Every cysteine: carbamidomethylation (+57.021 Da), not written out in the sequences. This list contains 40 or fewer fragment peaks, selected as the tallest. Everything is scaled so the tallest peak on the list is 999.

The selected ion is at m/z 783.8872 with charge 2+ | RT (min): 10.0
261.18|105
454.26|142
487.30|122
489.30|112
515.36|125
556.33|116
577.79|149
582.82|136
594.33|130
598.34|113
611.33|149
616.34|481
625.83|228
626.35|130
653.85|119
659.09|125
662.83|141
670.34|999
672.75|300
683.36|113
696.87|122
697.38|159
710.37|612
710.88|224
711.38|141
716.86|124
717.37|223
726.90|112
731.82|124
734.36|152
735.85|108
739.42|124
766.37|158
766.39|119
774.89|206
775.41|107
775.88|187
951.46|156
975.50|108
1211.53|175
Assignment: VQKMETKTESSGIE
Match confidence: very strong
Modifications: none; Calculated monoisotopic mass: 1565.7607 Da; Error: -0.5 ppm; Matched intensity: 46%; Backbone bonds with an ion: 8 of 13; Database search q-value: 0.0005; Organism: Homo sapiens; Measured neutral mass: 1565.760 Da
Fragment annotation:
| m/z | ion |
|---|---|
| 261.18 | y2 |
| 951.46 | y9 |
| 1211.53 | y11 |
| 670.34 | y12++ |
| 734.36 | y13++ |
| 487.30 | b4 |
| 616.34 | b5 |
| 717.37 | b6 |
| 653.85 | b12++ |
| 710.37 | b13++ |
| 598.34 | b5-H2O |
| 774.89 | parent-H2O++ |

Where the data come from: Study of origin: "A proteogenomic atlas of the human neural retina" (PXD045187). The sample under study is from Homo sapiens. Recorded for this sample: material: neural retina; clinical group: healthy (no visual impairment). Digestion protease: chymotrypsin. Mass spectrometer used: timsTOF Pro 2. The fragment scans are low resolution (about ±0.5 m/z).